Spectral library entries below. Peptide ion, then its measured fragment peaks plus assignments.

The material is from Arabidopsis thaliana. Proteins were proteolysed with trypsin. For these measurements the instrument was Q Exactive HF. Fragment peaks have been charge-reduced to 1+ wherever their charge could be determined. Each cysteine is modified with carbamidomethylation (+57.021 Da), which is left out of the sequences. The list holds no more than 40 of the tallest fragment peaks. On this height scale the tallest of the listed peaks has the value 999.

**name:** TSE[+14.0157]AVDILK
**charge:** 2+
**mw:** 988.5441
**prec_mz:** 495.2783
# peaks
70.066,320; 72.081,211 (V immonium); 74.061,409 (a1); 84.045,161
84.081,102 (K-NH3 immonium); 86.097,999 (L/I immonium); 116.071,929; 120.081,183
129.102,215 (y1-H2O); 130.086,154 (y1-NH3); 143.082,154; 145.060,92
147.113,338 (y1); 161.092,972 (a2); 171.076,94 (b2-H2O); 171.112,141 (AV internal)
173.128,87; 189.087,601 (b2); 201.123,144; 203.102,268 (SE[+14.0157]-CO internal)
231.098,156 (SE[+14.0157] internal); 260.197,218 (y2); 286.140,117 (AVD internal); 314.134,224 (b3-H2O)
373.280,146 (y3); 399.221,116 (AVDI internal); 429.196,102 (E[+14.0157]AVD internal); 464.260,176
476.273,123; 488.305,249 (y4); 542.279,96; 587.375,274 (y5)
589.350,92; 658.413,810 (y6); 676.385,233; 783.458,477 (y7-H2O)
790.454,123; 801.469,607 (y7); 888.504,199 (y8); 891.499,102
$$$$
Confidence in the match: good

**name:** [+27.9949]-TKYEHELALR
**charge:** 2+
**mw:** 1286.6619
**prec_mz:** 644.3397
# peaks
110.072,105 (H immonium); 129.102,557; 136.076,126 (Y immonium); 147.112,78
175.119,371 (y1); 193.098,75; 196.108,398; 240.134,161 (b2-H2O)
252.108,66; 255.145,113; 258.144,180 (b2); 280.104,109
288.202,87 (y2); 329.181,80; 359.241,152 (y3); 393.212,138 (a3)
403.197,262 (b3-H2O); 409.147,68; 414.702,77; 421.206,173 (b3)
444.210,65; 472.326,250 (y4); 550.251,132 (b4); 579.812,66 (y9^2)
601.367,410 (y5); 602.792,170; 623.313,66; 634.787,132
659.313,71 (a5); 687.307,132 (b5); 738.426,999 (y6); 867.468,710 (y7)
943.495,73; 958.449,105; 1030.531,868 (y8); 1205.561,173
1222.589,280; 1225.639,230; 1251.651,710; 1269.661,610
$$$$
Confidence in the match: good

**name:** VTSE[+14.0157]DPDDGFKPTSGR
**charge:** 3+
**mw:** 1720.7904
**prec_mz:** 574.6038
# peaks
128.107,111; 129.102,94; 138.091,23; 147.113,31
161.092,33 (TS-CO internal); 171.077,42 (TS-H2O internal); 173.128,205 (a2); 183.113,59 (b2-H2O)
189.088,23 (TS internal); 201.123,127 (b2); 203.102,73 (SE[+14.0157]-CO internal); 231.097,59 (SE[+14.0157] internal)
259.092,24 (E[+14.0157]D internal); 260.197,46; 270.145,47 (b3-H2O); 314.207,29
315.211,30; 328.113,65 (DPD internal); 341.149,22; 346.124,53 (SE[+14.0157]D internal)
347.230,65; 348.232,81; 410.284,29; 443.142,29 (DPDD internal)
447.175,31 (TSE[+14.0157]D internal); 517.272,292 (y5); 529.570,41; 645.357,82
849.457,118 (y8); 964.474,30; 964.485,91 (y9); 1079.513,66 (y10)
1148.609,285; 1158.560,33 (y11-H2O); 1176.564,999 (y11); 1291.585,269 (y12)
1434.644,104 (y13); 1521.681,404 (y14); 1587.715,36; 1622.729,173 (y15)
$$$$
Confidence in the match: good